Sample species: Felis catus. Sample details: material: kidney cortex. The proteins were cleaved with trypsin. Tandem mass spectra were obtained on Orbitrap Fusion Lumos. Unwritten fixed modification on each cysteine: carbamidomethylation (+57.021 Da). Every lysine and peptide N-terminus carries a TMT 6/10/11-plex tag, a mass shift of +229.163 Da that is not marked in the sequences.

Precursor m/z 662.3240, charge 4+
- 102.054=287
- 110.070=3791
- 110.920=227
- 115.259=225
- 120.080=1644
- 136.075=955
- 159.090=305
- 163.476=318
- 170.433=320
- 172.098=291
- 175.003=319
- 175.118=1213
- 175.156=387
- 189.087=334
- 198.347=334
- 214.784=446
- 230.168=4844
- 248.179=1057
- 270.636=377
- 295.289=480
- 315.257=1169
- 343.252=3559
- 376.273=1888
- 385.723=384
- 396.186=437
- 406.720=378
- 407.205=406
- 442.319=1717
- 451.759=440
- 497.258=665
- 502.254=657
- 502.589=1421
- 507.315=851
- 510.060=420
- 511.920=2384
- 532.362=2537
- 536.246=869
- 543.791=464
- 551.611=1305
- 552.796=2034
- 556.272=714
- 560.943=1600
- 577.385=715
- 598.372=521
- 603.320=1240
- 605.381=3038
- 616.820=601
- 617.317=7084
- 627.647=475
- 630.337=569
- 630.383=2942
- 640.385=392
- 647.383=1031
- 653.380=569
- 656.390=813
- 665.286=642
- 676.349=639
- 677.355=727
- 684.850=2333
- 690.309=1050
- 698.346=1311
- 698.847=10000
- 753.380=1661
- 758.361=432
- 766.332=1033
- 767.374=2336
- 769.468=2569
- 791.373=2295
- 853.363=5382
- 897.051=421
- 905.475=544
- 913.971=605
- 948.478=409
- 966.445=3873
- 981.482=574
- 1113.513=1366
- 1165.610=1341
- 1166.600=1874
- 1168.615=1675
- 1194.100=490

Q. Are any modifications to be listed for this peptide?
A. No, none.

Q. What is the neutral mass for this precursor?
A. The neutral mass is 2645.267 Da, from (m/z − 1.00728) × 4.

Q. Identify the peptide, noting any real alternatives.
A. SEEDGKEYHFISTEEMTR (99%)

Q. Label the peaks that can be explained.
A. E immonium (102.054), H immonium (110.070), F immonium (120.080), Y immonium (136.075), y1 (175.118), internal-ST (189.087), whole tag (230.168), y3 (407.205), b9+++ (511.920), y4 (536.246), b6-H2O++ (543.791), b6++ (552.796), b10+++ (560.943), b7++ (617.317), b12+++ (627.647), y5 (665.286), b4 (690.309), b8++ (698.847), y6 (766.332), b9++ (767.374), y7 (853.363), y8 (966.445), y9 (1113.513)

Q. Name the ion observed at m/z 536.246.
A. m/z 536.246 is identified as y4, representing the last 4 residues (EMTR), charge 1+.

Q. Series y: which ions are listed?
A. y1, y3, y4, y5, y6, y7, y8 and y9.

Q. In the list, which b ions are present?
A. b4, b6, b7, b8, b9, b10 and b12.